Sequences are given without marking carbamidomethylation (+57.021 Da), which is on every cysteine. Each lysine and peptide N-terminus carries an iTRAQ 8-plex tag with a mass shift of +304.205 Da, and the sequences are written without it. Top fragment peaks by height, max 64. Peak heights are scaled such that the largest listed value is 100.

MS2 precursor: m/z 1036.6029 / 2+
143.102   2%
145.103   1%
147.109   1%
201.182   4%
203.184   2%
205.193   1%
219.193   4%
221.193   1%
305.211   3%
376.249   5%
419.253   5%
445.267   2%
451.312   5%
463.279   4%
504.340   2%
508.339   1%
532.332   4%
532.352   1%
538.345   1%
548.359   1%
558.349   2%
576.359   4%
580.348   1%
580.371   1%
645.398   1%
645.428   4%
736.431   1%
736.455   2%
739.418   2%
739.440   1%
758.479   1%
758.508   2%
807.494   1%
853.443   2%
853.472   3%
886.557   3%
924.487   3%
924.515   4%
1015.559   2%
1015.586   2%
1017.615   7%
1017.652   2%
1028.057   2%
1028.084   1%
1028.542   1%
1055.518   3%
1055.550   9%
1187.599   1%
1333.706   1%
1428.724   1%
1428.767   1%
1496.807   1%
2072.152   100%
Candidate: ASIYNAMPLAGVEK
Assignment confidence: secure
Explained intensity: 24%
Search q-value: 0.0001
Source protein: Phosphoserine aminotransferase (Ahy_Scaffold1g107191, A0A444WUY4)
Protein positions: 397-410
Species: Arachis hypogaea
Stretches of unproven order: P8-L9, G11-V12
What each peak is:
y1+	451.312
y2+	580.371
y4+	736.455
y5+	807.494
y7+	1017.615
y11+	1496.807
b1+	376.249
b2+	463.279
b3+	576.359
b4+	739.440
b5+	853.472
b6+	924.515
b7+	1055.550
b2-H2O+	445.267
b3-H2O+	558.349
prec-NH3++	1028.084
tag ion	305.211

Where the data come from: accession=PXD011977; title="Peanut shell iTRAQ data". Origin (species): Arachis hypogaea. Sample conditions: run type: fraction series; material: shell; extract: high-pH reversed-phase peptide fraction; itraq channels: mixed treatment conditions. The digest was prepared with trypsin. Note that the instrument was TripleTOF 5600.